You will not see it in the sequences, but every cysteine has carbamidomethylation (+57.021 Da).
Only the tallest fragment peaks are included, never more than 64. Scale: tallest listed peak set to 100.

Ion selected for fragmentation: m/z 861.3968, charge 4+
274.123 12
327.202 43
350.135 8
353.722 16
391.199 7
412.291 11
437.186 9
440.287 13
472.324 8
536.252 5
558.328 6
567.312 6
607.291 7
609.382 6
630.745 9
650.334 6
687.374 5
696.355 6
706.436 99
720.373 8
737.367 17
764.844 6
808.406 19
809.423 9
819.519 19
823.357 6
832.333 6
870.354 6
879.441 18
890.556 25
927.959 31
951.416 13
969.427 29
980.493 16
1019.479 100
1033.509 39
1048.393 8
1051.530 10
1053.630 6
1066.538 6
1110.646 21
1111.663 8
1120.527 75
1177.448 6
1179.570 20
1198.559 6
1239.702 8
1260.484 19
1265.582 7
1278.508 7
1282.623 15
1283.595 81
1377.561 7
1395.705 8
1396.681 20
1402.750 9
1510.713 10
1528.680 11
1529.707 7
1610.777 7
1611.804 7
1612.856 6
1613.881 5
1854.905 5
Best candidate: GDADTKDESEETVPNPFSQLTDQELEEYKK (0.90)
Molecular formula: C146H224N36O60
Error: -0.1 ppm
Share of listed intensity explained: 21%
Protein match: Beta-adducin (Add2, Q9QYB8)
Residues: 541-570
Organism: Mus musculus
Stretches of unproven order: G1-E8, S9-E10, P14-N15, S18-Q19, T21-D22, Q23-L25, E27-K30
Assigned peaks: [(567.312, "y(4)"), (696.355, "y(5) +E"), (1066.538, "y(8) +QEL"), (1282.623, "y(10) +TD"), (1395.705, "y(11) +L"), (1610.777, "y(13) +SQ"), (879.441, "y(14)(2+) +F"), (1854.905, "y(15) +P"), (927.959, "y(15)(2+)"), (1033.509, "y(17)(2+) +PN"), (832.333, "b(8)"), (1048.393, "b(10) +SE"), (1177.448, "b(11) +E"), (1278.508, "b(12) +T"), (1377.561, "b(13) +V"), (1265.582, "y(10)-NH3"), (1260.484, "b(12)-H2O"), (630.745, "b(12)-H2O(2+)"), (951.416, "b(18)-H2O(2+)")]
Likely also present: VLNLYTPVNEFEER/2 at m/z 861.94, with b(3) 327.202, b(4) 440.287, y(6) 823.357, y(8) 1019.479, y(9) 1120.527, y(10) 1283.595, y(11) 1396.681, y(12) 1510.713

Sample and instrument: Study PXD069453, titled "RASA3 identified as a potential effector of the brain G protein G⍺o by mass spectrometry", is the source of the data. Sample origin: Mus musculus. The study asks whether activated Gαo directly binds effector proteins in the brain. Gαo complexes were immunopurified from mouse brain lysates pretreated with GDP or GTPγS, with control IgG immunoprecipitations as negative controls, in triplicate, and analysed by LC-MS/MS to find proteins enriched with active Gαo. Digestion: trypsin. Measurements were performed with Q Exactive Plus as the instrument.